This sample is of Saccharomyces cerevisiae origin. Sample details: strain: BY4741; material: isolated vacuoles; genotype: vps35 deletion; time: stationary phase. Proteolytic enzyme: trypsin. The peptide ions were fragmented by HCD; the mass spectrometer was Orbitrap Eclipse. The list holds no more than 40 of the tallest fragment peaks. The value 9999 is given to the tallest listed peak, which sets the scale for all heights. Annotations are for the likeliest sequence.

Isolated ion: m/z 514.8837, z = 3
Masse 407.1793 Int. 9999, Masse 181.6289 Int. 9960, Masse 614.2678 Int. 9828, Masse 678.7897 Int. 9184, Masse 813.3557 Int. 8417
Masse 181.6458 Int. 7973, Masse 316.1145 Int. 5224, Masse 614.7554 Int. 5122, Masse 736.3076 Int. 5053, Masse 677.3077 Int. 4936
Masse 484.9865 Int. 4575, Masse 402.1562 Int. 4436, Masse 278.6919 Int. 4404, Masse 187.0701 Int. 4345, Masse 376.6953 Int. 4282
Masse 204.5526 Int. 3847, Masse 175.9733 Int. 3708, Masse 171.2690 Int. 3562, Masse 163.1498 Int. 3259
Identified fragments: {"b2": 187.0701, "b3": 316.1145, "y7^2": 407.1793, "y11^2": 614.2678, "y12^2": 678.7897, "y13^2": 736.3076, "y7": 813.3557}
Likeliest peptide: ADEADEVHNADNSR
ID confidence: 0.80
Also possible: another sequence or form, probability 0.20
Neutral mass: 1541.629 Da